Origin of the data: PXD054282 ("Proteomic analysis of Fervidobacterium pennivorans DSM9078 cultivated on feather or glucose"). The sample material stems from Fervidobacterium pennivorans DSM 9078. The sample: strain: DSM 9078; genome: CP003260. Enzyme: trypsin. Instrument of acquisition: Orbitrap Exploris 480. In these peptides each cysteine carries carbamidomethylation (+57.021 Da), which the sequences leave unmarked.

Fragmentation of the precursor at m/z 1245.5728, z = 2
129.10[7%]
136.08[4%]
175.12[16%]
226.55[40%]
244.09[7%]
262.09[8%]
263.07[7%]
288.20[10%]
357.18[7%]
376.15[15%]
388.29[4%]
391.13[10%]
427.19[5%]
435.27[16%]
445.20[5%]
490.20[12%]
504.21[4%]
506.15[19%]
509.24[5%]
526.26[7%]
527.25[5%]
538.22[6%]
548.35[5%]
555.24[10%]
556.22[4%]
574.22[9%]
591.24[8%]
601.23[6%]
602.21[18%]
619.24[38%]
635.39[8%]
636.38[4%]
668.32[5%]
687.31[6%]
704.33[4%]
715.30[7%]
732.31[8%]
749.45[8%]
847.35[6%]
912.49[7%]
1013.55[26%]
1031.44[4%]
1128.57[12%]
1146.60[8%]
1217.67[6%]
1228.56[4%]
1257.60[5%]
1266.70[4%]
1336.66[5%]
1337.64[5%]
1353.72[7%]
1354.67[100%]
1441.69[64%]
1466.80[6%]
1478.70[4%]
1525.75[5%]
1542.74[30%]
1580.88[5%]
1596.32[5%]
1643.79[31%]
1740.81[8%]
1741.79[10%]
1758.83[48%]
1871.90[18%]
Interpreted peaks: 175.12 (y1 +R), 288.20 (y2 +L), 435.27 (y3 +F), 548.35 (y4 +L), 635.39 (y5 +S), 912.49 (y7 +YN), 1013.55 (y8 +T), 1128.57 (y9 +D), 1257.60 (y10 +E), 1354.67 (y11 +P), 1441.69 (y12 +S), 1542.74 (y13 +T), 1643.79 (y14 +T), 1758.83 (y15 +D), 1871.90 (y16 +I), 376.15 (b3 +LDM[Oxidation]), 490.20 (b4 +N), 619.24 (b5 +E), 847.35 (b7 +ID), 1336.66 (y11-H2O), 1337.64 (y11-NH3), 1740.81 (y15-H2O), 1741.79 (y15-NH3), 555.24 (b5-CH4SO), 601.23 (b5-H2O), 602.21 (b5-NH3), 668.32 (b6-CH4SO), 715.30 (b6-NH3), 1031.44 (b9-H2O), 591.24 (a5), 244.09 (NE internal), 262.09 (M[Oxidation]N internal), 263.07 (DM[Oxidation] internal), 357.18 (NEI internal), 391.13 (M[Oxidation]NE internal), 504.21 (M[Oxidation]NEI internal), 506.15 (DM[Oxidation]NE internal), 136.08 (immonium Y)
Proposed peptide: LDM[Oxidation]NEIDTTSPEDTYNSLFLR (near certain, 99%)
Chemical formula: C106H164N26O41S
Share of listed intensity explained: 77%
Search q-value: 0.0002
Observed mass: 2489.131 Da